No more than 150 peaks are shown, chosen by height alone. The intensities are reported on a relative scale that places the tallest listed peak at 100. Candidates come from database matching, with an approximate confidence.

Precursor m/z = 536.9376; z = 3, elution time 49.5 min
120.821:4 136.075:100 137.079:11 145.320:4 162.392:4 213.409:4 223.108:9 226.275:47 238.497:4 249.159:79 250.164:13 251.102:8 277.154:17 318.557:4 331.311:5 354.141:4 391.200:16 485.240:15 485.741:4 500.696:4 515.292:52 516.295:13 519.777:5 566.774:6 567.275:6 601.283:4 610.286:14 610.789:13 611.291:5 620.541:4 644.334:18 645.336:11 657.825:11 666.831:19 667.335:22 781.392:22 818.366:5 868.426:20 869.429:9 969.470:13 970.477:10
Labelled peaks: y5 = 515.292; y6 = 644.334; y7 = 781.392; y7^2+ = 391.200; y8 = 868.426; y9 = 969.470; y9^2+ = 485.240; y10^2+ = 566.774; y11^2+ = 610.286; y12^2+ = 666.831; b2 = 277.154; y11-H2O^2+ = 601.283; y12-H2O^2+ = 657.825; a2 = 249.159; int SY-CO = 223.108; int SY = 251.102; int SHE = 354.141; immonium Y = 136.075; immonium Y iso1 = 137.079; a2 iso1 = 250.164; y9^2+ iso1 = 485.741; y5 iso1 = 516.295; y10^2+ iso1 = 567.275; y11^2+ iso1 = 610.789; y11^2+ iso2 = 611.291; y6 iso1 = 645.336; y12^2+ iso1 = 667.335; y8 iso1 = 869.429; y9 iso1 = 970.477
Top candidate: YILSYTSHEPATAR (prob. 99%)
Modifications: none
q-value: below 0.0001
Protein: Eukaryotic translation initiation factor 3 subunit B (CHLRE_03g190100v5, A8IRV6)
Organism: Chlamydomonas reinhardtii
Residues whose order the peaks leave open: Y1-I2, P10-R14

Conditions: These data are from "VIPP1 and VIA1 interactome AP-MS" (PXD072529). Organisms in this study: Synechocystis sp. PCC 6803 and Chlamydomonas reinhardtii. The sample: extract: co-immunoprecipitation eluate, in-gel trypsin digest. The protein sample was treated with trypsin for digestion. Ions fragmented via HCD.